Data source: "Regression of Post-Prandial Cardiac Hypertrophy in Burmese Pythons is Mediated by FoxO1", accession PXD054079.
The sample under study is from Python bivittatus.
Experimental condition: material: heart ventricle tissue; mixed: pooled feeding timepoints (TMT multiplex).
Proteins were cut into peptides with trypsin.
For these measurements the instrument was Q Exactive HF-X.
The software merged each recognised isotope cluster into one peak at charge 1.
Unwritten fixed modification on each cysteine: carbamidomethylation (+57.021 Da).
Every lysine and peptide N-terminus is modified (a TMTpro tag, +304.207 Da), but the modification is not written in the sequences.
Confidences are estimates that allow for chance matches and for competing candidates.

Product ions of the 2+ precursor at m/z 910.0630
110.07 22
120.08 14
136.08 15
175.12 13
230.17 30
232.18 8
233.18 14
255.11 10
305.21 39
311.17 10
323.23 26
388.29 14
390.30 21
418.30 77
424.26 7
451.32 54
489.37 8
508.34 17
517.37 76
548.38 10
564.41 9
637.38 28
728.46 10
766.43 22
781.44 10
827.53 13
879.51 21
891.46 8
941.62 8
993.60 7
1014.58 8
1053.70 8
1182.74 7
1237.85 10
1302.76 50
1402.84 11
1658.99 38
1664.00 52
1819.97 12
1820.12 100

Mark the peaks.
451.32 y1, 508.34 y2, 637.38 y3, 766.43 y4, 879.51 y5, 1302.76 y9, 418.30 b1, 517.37 b2, 728.46 b4, 827.53 b5, 1053.70 b7, 1182.74 b8, 390.30 a1, 489.37 a2, 311.17 VPN internal, 424.26 PNVL internal, 305.21 intact tag

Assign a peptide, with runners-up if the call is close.
IVPNVLLEQ(+0.98)GK [0.99]

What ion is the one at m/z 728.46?
At m/z 728.46 the ion is b4, which denotes the first 4 residues (IVPN), charge 1+.

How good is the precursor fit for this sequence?
m/z calculated: 910.0629. Resulting error: +0.1 ppm.

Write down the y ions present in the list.
y1, y2, y3, y4, y5 and y9.